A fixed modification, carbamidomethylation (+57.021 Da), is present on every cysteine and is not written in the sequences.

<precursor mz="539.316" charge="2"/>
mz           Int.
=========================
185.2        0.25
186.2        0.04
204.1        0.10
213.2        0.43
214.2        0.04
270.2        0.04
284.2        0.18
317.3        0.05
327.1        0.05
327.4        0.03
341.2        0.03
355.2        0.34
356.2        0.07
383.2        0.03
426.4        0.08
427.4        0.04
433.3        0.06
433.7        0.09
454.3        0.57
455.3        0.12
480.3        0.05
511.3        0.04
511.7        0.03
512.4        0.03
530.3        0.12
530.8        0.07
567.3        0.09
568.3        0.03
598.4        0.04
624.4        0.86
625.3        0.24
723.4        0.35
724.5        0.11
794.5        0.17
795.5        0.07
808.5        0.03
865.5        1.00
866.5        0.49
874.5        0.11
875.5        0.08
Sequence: LVAAVGSYLGK
Confidence: 99%
Calculated monoisotopic mass: 1076.6230 Da | Share of listed intensity explained: 92% | Bonds covered: 8 of 10 | Protein match: Arginine biosynthesis bifunctional protein ArgJ, mitochondrial (AB1Y20_013120, A0AB34IKJ5) | Position in protein: 370-380 | Neutral mass: 1076.617 Da | Stretches of unproven order: L1-V2, G10-K11
Peak labels:
* 204.1 = y2
* 317.3 = y3
* 480.3 = y4
* 567.3 = y5
* 624.4 = y6
* 723.4 = y7
* 794.5 = y8
* 865.5 = y9
* 433.7 = y9 2+
* 213.2 = b2
* 284.2 = b3
* 355.2 = b4
* 454.3 = b5
* 511.3 = b6
* 598.4 = b7
* 874.5 = b9
* 185.2 = a2
* 426.4 = a5
* 530.3 = parent-H2O 2+
* 356.2 = b4 13C
* 455.3 = b5 13C
* 568.3 = y5 13C
* 625.3 = y6 13C
* 724.5 = y7 13C
* 795.5 = y8 13C
* 866.5 = y9 13C
* 875.5 = b9 13C

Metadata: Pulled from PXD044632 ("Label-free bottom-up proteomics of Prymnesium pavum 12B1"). The sample originates from Prymnesium parvum. Sample conditions: strain: 12B1; material: lyophilized cell pellet; extract: tryptic peptides (urea/SDS lysate). The enzyme used for digestion was trypsin. How were the spectra acquired? On Orbitrap Fusion, using CID. Expect fragment mass errors of up to 0.5 m/z.